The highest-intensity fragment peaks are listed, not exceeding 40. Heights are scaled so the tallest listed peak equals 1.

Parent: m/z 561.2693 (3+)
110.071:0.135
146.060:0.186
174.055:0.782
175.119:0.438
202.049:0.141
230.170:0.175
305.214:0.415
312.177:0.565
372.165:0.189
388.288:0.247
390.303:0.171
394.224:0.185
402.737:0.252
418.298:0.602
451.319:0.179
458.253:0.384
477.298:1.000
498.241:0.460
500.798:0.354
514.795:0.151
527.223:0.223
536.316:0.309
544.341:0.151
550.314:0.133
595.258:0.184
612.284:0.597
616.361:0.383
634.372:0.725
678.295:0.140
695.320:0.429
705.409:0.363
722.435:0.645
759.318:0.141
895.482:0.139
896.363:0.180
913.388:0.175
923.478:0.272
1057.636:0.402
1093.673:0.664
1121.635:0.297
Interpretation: (+304.21)-IESAW(+31.99)M(+15.99)NGEHR
P(correct): 90%
Runners-up: nothing close
Mods: a TMTpro tag on the N-terminus, dioxidation on W5 and oxidation on M6
Calculated mass: 1680.7851 Da
Matched intensity: 46%
Bond coverage: 8 of 10
Protein match: Low-density lipoprotein receptor-related protein 2 (Lrp2, A2ARV4)
Residues: 4212-4222
Observed mass: 1680.786 Da
Order not shown by the fragments: E2-S3, G8-E9
Annotation: 634.372 (b3), 418.298 (b1), 612.284 (y5), 312.177 (y2), 498.241 (y4), 175.119 (y1), 695.320 (y6-CH4SO), 305.214 (whole tag), 616.361 (b3-H2O), 705.409 (b4), 923.478 (b5), 595.258 (y5-NH3), 913.388 (y7-CH4SO), 390.303 (a1), 759.318 (y6), 895.482 (a5), 110.071 (immonium H)

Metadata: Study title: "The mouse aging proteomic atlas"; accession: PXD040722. Organism of origin: Mus musculus. Proteins were cut into peptides with trypsin. Mass spectrometer used: Orbitrap Fusion Lumos.